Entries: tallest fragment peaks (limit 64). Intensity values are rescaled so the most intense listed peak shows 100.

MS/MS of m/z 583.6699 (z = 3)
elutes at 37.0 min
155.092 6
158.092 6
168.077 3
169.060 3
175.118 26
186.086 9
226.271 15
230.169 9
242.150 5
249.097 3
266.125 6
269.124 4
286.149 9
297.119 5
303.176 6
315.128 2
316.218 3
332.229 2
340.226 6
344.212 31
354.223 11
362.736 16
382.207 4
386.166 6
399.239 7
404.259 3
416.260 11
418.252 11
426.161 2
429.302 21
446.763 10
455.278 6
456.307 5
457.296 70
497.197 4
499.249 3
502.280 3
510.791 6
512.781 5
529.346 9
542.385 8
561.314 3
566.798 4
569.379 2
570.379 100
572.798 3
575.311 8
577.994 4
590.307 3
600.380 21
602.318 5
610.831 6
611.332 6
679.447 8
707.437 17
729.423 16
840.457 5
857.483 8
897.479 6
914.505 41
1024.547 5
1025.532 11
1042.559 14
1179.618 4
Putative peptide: (tmt)-NILHQGQEAILQR - 99%
Modified residues: a TMT 6/10/11-plex tag on the N-terminus
Chemical formula: C73[13C]4H130N23[15N]O22
Monoisotopic mass: 1747.9896 Da
Explained intensity: 85%
Backbone bonds with an ion: 12 of 12
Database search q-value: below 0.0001
Source protein: m7GpppX diphosphatase (DCPS, Q96C86)
Protein positions: 243-255
Observed mass: 1747.988 Da
Order taken from the database: none
Fragment assignments: 175.118 -> y1; 303.176 -> y2; 416.260 -> y3; 529.346 -> y4; 600.380 -> y5; 729.423 -> y6; 857.483 -> y7; 914.505 -> y8; 1042.559 -> y9; 1179.618 -> y10; 590.307 -> y10++; 344.212 -> b1; 457.296 -> b2; 570.379 -> b3; 707.437 -> b4; 354.223 -> b4++; 418.252 -> b5++; 446.763 -> b6++; 510.791 -> b7++; 575.311 -> b8++; 610.831 -> b9++; 158.092 -> y1-NH3; 286.149 -> y2-NH3; 840.457 -> y7-NH3; 897.479 -> y8-NH3; 1024.547 -> y9-H2O; 1025.532 -> y9-NH3; 512.781 -> y9-H2O++; 502.280 -> b7-NH3++; 566.798 -> b8-NH3++; 602.318 -> b9-NH3++; 316.218 -> a1; 429.302 -> a2; 542.385 -> a3; 679.447 -> a4; 577.994 -> parent-NH3+++; 186.086 -> int. QG; 242.150 -> int. LQ; 266.125 -> int. HQ; 297.119 -> int. GQE-H2O; 315.128 -> int. GQE; 386.166 -> int. GQEA; 230.169 -> whole tag; 611.332 -> b9++ isotope

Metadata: The sample was prepared from Homo sapiens. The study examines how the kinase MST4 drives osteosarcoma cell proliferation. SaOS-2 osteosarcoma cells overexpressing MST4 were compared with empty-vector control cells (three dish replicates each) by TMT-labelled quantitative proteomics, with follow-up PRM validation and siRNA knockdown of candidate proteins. Sample conditions: strain: SaOS-2; material: osteosarcoma cells; tmt mix: MST4 overexpression and empty vector control, three replicates each. The protease used was trypsin. Instrument used: Orbitrap Fusion. Fragmentation used: HCD.